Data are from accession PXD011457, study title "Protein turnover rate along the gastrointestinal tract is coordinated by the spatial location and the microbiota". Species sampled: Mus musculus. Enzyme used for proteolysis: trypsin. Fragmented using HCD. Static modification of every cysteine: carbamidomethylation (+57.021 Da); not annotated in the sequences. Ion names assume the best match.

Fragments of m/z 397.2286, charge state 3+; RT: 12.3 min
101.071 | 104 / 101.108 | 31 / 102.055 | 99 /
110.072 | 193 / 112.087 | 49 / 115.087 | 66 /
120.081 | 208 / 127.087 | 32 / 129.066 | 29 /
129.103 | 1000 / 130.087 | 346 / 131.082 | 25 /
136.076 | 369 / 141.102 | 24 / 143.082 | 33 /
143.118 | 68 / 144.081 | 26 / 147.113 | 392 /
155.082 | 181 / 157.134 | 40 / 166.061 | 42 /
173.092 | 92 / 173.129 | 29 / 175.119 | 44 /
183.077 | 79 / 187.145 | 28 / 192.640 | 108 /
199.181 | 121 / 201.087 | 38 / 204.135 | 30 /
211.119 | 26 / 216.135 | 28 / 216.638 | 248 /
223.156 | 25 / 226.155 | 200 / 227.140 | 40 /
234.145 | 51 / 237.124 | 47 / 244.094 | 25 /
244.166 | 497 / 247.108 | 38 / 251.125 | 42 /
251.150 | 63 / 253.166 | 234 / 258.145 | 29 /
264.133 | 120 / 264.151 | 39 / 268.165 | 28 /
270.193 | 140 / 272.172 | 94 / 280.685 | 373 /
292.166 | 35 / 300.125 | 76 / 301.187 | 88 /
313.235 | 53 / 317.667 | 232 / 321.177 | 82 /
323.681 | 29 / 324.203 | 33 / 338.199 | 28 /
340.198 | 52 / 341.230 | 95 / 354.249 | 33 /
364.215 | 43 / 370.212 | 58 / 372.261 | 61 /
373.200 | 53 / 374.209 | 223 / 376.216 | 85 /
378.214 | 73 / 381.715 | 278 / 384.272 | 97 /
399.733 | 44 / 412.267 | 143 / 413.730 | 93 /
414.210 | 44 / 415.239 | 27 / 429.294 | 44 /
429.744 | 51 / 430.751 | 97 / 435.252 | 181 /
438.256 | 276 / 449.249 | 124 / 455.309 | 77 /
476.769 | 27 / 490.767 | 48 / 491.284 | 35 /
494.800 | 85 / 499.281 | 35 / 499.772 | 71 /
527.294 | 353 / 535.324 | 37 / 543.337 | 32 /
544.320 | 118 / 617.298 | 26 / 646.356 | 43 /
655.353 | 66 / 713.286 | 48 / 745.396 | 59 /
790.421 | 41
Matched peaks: {"147.11": "y1", "244.17": "y2", "372.26": "y3", "535.32": "y4", "268.17": "y4++", "270.19": "b2", "341.23": "b3", "412.27": "b4", "527.29": "b5", "264.15": "b5++", "655.35": "b6", "129.10": "y1-H2O", "130.09": "y1-NH3", "226.16": "y2-H2O", "227.14": "y2-NH3", "354.25": "y3-H2O", "646.36": "y5-NH3", "323.68": "y5-NH3++", "253.17": "b2-NH3", "127.09": "b2-NH3++", "324.20": "b3-NH3", "313.24": "a3", "384.27": "a4", "414.21": "RAAD internal", "101.07": "imm(Q)", "101.11": "imm(K)", "112.09": "imm(R-NH3)", "136.08": "imm(Y)"}
Leading candidate: LRAADQYKPK
Assignment confidence: very high, 99%
PTMs: none
Theoretical neutral mass: 1188.6615 Da
Mass error: +2.1 ppm
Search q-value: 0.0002
Protein match: Fatty acid synthase (Fasn, P19096)
Observed mass: 1188.664 Da
Stretches of unproven order: L1-R2